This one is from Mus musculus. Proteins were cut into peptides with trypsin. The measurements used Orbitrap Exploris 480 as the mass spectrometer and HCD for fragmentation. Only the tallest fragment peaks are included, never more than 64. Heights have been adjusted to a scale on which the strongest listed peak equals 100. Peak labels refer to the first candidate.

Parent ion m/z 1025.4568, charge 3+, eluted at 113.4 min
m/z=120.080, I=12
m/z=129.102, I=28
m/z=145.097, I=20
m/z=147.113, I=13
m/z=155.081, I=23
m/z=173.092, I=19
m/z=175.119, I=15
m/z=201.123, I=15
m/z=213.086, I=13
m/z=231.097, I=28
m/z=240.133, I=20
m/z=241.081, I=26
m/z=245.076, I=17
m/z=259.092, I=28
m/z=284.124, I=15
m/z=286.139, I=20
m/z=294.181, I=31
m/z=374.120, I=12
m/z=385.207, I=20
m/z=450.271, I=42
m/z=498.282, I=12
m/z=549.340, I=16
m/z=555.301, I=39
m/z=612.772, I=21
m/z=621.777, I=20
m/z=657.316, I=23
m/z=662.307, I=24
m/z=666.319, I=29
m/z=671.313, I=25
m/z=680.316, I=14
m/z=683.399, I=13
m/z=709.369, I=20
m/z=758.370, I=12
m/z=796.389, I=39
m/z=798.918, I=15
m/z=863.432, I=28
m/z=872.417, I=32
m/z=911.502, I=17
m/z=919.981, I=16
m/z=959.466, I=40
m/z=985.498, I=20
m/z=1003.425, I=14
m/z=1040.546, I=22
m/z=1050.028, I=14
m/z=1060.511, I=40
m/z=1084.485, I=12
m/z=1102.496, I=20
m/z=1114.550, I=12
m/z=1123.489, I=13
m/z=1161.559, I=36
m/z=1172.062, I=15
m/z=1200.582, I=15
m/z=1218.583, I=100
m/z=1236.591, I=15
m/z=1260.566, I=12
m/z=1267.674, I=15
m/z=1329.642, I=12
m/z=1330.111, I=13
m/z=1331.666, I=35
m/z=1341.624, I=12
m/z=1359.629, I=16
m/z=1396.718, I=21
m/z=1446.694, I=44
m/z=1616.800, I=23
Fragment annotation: y1 at 175.12; y4 at 498.28; y5 at 555.30; y6 at 683.40; y8 at 911.50; y9 at 1040.55; y11 at 1267.67; y12 at 1396.72; y14²⁺ at 798.92; y15²⁺ at 863.43; y16²⁺ at 919.98; y17²⁺ at 985.50; y18²⁺ at 1050.03; y19²⁺ at 1114.55; y20²⁺ at 1172.06; y21²⁺ at 1236.59; b2 at 173.09; b22²⁺ at 1260.57; b2-H2O at 155.08; b3-H2O at 284.12; a2 at 145.10; internal EED at 374.12
Rank 1: ATEDGEEDEEMIESIENLEDLKGHSVR
Match confidence: firm, 99%
Mods: none
Elemental formula: C125H200N34O54S
Precursor error: -6.0 ppm
Intensity explained: 27%
Bonds covered: 17 of 26
From protein: DNA replication licensing factor MCM2 (Mcm2, P97310)
Protein positions: 157-183
Organism: Mus musculus